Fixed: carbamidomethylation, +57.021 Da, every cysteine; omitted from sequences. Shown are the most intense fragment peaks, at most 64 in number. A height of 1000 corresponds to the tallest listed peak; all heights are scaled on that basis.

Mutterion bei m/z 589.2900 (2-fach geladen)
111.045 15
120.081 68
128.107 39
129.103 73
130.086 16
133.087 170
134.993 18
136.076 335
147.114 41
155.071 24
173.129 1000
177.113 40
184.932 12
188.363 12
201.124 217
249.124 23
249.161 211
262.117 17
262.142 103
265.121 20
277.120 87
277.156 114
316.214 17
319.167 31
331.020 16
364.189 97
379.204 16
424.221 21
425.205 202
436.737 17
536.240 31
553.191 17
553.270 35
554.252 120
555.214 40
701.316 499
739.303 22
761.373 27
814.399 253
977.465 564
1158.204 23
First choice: SIYIFEYDK
Confidence: 0.90
Not ruled out: nothing close
Mods: none; Calculated mass: 1176.5703 Da; Organism: Homo sapiens; Measured neutral mass: 1176.565 Da
Identified fragments: 120.08 immonium F, 129.10 y1-H2O, 130.09 y1-NH3, 136.08 immonium Y, 147.11 y1, 173.13 a2, 201.12 b2, 249.12 int. FE-CO, 249.16 int. IY-CO, 262.14 y2, 277.12 int. FE, 277.16 int. IY, 364.19 b3, 425.21 y3, 536.24 y4-H2O, 553.27 int. YIFE, 554.25 y4, 555.21 int. FEYD, 701.32 y5, 814.40 y6, 977.47 y7

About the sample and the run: Sample from Homo sapiens. Which fragmentation method? HCD.